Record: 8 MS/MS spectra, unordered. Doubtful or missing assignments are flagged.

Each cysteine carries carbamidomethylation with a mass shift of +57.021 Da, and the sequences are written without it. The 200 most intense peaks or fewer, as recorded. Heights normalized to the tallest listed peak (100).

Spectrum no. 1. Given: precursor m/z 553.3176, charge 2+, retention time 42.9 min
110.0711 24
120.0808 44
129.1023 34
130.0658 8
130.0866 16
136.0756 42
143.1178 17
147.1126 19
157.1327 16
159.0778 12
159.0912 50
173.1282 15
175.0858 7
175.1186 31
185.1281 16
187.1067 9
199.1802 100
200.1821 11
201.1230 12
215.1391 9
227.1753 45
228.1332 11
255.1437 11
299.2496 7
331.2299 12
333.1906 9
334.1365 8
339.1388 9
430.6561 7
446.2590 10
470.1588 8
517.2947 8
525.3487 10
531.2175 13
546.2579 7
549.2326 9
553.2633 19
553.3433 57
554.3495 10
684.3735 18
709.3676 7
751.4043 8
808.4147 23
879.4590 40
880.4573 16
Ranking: {"LLAGSFADIAK": "98%"}
Interpreted peaks: 147.1126 is y1, 331.2299 is y3, 446.2590 is y4, 517.2947 is y5, 751.4043 is y7, 808.4147 is y8, 879.4590 is y9, 227.1753 is b2, 129.1023 is y1-H2O, 130.0866 is y1-NH3, 201.1230 is y2-NH3, 199.1802 is a2, 157.1327 is internal-LA-CO, 185.1281 is internal-LA, 334.1365 is internal-FAD, 120.0808 is F immonium, 200.1821 is a2 M+1, 880.4573 is y9 M+1

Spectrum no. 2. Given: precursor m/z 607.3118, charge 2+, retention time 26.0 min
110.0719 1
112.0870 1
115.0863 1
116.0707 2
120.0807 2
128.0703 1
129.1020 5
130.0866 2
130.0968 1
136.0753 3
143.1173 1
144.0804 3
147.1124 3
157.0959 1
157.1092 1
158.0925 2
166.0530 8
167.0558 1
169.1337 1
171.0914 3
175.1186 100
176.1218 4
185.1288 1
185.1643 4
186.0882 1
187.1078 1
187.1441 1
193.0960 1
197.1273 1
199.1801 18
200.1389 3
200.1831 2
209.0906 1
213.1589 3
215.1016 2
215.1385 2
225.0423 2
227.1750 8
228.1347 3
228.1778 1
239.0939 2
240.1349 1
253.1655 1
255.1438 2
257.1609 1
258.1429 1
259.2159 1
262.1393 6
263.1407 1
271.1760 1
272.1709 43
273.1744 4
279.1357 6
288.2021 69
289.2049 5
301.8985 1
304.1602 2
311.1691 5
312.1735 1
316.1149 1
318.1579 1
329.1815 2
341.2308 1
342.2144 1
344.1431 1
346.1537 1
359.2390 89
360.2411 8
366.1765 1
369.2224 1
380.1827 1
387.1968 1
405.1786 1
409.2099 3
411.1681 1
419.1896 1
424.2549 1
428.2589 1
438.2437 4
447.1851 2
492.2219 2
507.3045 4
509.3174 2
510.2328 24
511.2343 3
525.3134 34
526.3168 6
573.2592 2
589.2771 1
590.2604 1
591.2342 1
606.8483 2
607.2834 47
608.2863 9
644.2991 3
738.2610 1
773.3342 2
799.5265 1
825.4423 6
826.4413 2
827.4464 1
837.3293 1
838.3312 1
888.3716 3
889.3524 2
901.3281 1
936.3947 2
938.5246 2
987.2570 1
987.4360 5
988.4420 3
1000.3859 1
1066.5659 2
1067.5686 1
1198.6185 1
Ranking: {"LIVDEAADDPR": "80%", "something unlisted": "20%"}
Interpreted peaks: 175.1186 is y1, 272.1709 is y2, 387.1968 is y3, 573.2592 is y5, 644.2991 is y6, 773.3342 is y7, 888.3716 is y8, 987.4360 is y9, 227.1750 is b2, 157.1092 is y1-H2O, 158.0925 is y1-NH3, 255.1438 is y2-NH3, 199.1801 is a2, 316.1149 is internal-DEA, 344.1431 is internal-VDE, 112.0870 is R-NH3 immonium, 176.1218 is y1 M+1, 200.1831 is a2 M+1, 228.1778 is b2 M+1, 273.1744 is y2 M+1, 988.4420 is y9 M+1

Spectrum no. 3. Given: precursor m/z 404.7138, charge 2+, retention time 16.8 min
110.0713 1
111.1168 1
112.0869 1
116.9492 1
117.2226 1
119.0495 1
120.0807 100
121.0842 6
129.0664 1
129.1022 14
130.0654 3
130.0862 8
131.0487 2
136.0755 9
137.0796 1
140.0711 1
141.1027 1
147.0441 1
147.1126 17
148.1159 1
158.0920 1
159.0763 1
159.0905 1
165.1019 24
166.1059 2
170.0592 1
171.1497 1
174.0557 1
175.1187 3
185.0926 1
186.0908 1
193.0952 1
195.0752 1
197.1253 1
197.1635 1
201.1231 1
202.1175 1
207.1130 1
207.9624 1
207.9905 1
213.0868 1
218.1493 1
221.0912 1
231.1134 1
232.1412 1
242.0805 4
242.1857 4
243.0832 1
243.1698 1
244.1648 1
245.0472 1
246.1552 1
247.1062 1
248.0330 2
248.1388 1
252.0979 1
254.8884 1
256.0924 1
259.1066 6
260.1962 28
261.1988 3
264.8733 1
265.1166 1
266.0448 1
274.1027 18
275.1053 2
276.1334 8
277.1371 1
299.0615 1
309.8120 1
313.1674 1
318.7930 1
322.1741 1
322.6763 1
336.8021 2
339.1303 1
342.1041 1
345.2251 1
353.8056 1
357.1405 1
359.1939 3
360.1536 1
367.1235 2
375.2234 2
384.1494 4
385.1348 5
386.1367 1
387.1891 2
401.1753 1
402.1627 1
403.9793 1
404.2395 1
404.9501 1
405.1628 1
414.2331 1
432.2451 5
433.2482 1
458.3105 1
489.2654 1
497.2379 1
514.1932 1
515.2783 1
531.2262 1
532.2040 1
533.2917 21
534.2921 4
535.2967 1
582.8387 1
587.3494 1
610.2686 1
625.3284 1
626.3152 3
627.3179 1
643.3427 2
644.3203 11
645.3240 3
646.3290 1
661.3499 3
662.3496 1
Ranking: {"FQTGDLK": "98%"}
Interpreted peaks: 147.1126 is y1, 260.1962 is y2, 375.2234 is y3, 432.2451 is y4, 533.2917 is y5, 661.3499 is y6, 276.1334 is b2, 129.1022 is y1-H2O, 130.0862 is y1-NH3, 242.1857 is y2-H2O, 243.1698 is y2-NH3, 414.2331 is y4-H2O, 515.2783 is y5-H2O, 643.3427 is y6-H2O, 644.3203 is y6-NH3, 322.1741 is y6-H2O(2+), 259.1066 is b2-NH3, 360.1536 is b3-NH3, 532.2040 is b5-NH3, 248.1388 is a2, 159.0763 is internal-TG, 256.0924 is internal-TGD-H2O, 274.1027 is internal-TGD, 387.1891 is internal-TGDL, 402.1627 is internal-QTGD, 120.0807 is F immonium, 121.0842 is F immonium M+1, 148.1159 is y1 M+1, 261.1988 is y2 M+1, 275.1053 is internal-TGD M+1, 277.1371 is b2 M+1, 322.6763 is y6-H2O(2+) M+1, 433.2482 is y4 M+1, 534.2921 is y5 M+1, 535.2967 is y5 M+2, 645.3240 is y6-NH3 M+1, 646.3290 is y6-NH3 M+2, 662.3496 is y6 M+1

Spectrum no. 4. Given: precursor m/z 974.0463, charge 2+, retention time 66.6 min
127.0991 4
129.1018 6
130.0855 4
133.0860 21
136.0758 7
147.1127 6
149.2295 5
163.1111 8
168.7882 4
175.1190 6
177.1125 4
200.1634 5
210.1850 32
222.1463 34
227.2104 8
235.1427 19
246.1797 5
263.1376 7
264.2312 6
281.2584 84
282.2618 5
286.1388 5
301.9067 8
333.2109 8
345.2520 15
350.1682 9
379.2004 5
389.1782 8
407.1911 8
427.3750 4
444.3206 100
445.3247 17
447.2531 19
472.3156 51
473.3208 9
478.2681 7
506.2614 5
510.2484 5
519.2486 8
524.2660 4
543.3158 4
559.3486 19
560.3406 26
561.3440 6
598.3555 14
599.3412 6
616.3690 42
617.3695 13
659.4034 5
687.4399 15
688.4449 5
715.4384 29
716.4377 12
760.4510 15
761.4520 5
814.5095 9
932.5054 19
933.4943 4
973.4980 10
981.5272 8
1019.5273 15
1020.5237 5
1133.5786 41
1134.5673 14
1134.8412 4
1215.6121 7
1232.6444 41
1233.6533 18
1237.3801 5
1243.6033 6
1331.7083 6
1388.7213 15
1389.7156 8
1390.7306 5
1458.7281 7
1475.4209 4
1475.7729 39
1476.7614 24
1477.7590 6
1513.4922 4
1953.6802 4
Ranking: no peptide assigned

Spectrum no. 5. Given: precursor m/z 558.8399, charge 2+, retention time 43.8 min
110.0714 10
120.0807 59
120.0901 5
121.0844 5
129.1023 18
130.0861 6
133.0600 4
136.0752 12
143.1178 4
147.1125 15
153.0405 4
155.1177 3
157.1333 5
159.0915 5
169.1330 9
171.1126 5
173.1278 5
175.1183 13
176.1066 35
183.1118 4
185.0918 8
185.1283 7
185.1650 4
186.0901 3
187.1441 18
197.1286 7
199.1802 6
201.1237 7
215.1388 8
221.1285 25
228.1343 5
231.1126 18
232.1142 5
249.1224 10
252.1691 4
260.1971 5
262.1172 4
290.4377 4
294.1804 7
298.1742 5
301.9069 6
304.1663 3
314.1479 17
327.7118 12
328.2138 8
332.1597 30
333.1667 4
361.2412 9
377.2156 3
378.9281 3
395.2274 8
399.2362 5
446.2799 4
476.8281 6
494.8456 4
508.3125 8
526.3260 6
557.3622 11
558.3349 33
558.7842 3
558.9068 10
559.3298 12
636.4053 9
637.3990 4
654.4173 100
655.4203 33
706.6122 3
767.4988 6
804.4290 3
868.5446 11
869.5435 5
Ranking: {"FTTLPPVTLK": "90%"}
Interpreted peaks: 147.1125 is y1, 260.1971 is y2, 361.2412 is y3, 654.4173 is y6, 327.7118 is y6(2+), 767.4988 is y7, 868.5446 is y8, 249.1224 is b2, 129.1023 is y1-H2O, 130.0861 is y1-NH3, 636.4053 is y6-H2O, 231.1126 is b2-H2O, 332.1597 is b3-H2O, 221.1285 is a2, 169.1330 is internal-PV-CO, 173.1278 is internal-VT-CO, 183.1118 is internal-VT-H2O, 187.1441 is internal-TL-CO, 197.1286 is internal-PV, 201.1237 is internal-VT, 215.1388 is internal-TL, 294.1804 is internal-PPV, 298.1742 is internal-PVT, 395.2274 is internal-PPVT, 508.3125 is internal-PPVTL, 120.0807 is F immonium, 121.0844 is F immonium M+1, 232.1142 is b2-H2O M+1, 328.2138 is y6(2+) M+1, 333.1667 is b3-H2O M+1, 655.4203 is y6 M+1, 869.5435 is y8 M+1

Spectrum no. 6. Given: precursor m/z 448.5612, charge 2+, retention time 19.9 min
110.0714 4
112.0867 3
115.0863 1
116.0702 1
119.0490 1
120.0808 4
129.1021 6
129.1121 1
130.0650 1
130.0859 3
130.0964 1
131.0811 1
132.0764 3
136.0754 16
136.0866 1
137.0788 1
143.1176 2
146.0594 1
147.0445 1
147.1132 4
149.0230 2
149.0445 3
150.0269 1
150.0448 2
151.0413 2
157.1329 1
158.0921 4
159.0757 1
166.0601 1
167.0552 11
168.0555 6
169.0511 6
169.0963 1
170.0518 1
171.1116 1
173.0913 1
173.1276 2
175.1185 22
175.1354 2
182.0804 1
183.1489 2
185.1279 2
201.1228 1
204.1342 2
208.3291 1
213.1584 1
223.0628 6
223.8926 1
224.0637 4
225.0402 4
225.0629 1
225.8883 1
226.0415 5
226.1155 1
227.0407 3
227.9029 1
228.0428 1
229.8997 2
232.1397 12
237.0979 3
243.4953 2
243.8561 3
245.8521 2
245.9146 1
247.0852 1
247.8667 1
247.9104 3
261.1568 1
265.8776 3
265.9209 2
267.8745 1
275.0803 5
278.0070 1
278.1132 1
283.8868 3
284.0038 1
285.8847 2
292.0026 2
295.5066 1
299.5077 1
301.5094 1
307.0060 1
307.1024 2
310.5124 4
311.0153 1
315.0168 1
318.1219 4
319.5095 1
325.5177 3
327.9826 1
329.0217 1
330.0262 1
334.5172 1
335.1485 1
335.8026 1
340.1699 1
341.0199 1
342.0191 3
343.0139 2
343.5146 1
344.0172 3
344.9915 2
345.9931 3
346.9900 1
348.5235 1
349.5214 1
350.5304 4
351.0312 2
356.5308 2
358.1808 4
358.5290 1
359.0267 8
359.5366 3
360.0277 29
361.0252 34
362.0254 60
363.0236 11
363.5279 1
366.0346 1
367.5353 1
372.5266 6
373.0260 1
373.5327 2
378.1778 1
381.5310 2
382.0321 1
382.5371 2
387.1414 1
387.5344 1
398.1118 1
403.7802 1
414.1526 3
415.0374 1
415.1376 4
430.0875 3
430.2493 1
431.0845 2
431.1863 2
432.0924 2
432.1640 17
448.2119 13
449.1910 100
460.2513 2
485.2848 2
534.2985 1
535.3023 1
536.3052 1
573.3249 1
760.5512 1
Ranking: no peptide assigned

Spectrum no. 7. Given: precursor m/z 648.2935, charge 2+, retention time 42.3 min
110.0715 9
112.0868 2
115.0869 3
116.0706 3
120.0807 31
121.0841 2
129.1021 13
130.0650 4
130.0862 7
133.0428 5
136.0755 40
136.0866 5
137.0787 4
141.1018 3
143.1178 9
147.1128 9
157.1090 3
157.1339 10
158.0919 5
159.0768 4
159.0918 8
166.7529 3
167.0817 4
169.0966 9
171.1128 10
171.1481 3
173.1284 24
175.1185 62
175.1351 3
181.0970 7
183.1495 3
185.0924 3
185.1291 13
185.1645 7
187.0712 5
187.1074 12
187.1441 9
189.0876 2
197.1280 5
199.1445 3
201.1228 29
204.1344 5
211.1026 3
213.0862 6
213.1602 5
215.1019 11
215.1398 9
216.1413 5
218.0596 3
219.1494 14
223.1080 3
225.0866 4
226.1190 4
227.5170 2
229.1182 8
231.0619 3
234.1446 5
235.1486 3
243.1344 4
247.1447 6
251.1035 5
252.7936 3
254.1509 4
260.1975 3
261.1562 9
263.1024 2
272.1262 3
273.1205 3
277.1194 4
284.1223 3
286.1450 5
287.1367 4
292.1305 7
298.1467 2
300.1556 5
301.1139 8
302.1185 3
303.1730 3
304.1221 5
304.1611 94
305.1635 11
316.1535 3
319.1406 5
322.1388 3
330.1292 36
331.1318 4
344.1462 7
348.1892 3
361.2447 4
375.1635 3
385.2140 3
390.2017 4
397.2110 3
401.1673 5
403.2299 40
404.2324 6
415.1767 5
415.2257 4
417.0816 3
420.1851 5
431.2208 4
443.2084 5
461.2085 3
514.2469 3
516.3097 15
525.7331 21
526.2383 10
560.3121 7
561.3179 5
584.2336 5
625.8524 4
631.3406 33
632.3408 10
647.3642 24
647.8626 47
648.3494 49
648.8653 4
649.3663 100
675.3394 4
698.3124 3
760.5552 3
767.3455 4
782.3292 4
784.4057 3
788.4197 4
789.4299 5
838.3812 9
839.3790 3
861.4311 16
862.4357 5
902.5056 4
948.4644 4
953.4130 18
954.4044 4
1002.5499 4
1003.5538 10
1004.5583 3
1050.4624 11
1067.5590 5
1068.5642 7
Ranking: not identified

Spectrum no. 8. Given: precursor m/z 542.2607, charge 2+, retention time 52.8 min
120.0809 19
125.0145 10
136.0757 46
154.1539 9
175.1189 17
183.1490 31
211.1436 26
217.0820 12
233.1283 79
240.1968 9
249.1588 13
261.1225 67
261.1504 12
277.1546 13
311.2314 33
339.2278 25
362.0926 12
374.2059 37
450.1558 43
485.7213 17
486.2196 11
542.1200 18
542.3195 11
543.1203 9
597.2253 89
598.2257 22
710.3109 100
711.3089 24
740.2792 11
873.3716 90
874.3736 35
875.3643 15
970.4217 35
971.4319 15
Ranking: {"IM[Oxidation]LEYQDR": "25%", "something unlisted": "75%"}
Interpreted peaks: 175.1189 is y1, 710.3109 is y5, 970.4217 is y7, 485.7213 is y7(2+), 261.1225 is b2, 374.2059 is b3, 233.1283 is a2, 136.0757 is Y immonium, 486.2196 is y7(2+) M+1, 711.3089 is y5 M+1, 971.4319 is y7 M+1

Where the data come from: For digestion, trypsin was used. The instrument was Q Exactive, and the fragmentation method was HCD.